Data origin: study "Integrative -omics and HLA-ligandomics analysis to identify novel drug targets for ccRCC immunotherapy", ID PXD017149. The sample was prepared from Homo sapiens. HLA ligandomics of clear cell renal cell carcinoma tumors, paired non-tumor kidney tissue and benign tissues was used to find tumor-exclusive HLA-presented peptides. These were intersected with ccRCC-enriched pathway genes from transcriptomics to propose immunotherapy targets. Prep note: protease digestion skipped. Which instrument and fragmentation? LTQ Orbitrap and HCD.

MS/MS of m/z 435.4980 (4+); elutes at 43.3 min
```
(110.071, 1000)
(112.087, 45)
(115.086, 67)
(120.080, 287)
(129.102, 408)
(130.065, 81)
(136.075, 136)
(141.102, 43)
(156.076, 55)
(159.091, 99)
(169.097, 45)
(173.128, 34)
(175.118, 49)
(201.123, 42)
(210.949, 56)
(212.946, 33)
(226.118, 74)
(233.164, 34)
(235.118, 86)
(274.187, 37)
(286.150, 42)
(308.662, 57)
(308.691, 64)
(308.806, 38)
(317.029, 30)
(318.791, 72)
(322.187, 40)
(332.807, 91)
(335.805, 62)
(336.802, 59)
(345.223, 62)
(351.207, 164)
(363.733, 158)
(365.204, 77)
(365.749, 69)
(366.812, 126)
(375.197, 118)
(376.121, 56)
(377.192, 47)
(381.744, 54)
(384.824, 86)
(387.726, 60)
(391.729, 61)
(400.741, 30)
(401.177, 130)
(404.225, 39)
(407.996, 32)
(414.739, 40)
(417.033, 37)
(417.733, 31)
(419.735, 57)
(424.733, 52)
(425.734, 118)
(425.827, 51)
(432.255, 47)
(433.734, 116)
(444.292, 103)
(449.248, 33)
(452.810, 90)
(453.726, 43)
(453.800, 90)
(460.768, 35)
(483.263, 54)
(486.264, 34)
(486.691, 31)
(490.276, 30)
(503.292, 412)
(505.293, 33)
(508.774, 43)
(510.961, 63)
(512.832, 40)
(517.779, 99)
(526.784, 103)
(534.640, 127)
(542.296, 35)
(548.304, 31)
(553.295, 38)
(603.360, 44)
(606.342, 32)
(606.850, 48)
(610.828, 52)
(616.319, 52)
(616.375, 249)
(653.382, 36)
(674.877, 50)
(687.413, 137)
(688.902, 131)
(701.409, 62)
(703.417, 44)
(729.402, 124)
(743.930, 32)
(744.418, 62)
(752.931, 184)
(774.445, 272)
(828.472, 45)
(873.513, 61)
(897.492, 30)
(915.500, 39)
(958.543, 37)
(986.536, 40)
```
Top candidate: HPQFRSIVSALKREA
Assignment confidence: 0.99
Modifications: none | Matched intensity: 50% | Backbone bonds with an ion: 10 of 14 | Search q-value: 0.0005 | Protein: Complement C5 (C5, P01031) | Protein positions: 1202-1216 | Protein's organism: Homo sapiens | Precursor neutral mass: 1737.963 Da | Order not shown by the fragments: F4-S6, R13-A15
Peak identities:
110.07  imm. H
503.29  y4
120.08  imm. F
774.45  y7
616.38  y5
752.93  y13²⁺
687.41  y6
688.90  y12²⁺
534.64  y14³⁺
729.40  int(PQFRSI)
375.20  y3
433.73  b7²⁺
526.78  b9²⁺
517.78  b9-H2O²⁺
235.12  b2
226.12  int(PQ)
308.69  y5²⁺
744.42  y13-NH3²⁺
873.51  y8
387.73  y7²⁺
483.26  b8²⁺
424.73  b7-H2O²⁺
616.32  int(PQFRS)
606.85  y11-NH3²⁺
377.19  b6²⁺
112.09  imm. R-NH3
286.15  int(RE)
201.12  int(SI)
553.30  b10-H2O²⁺
486.26  y4-NH3
173.13  int(SI-CO)
743.93  y13-H2O²⁺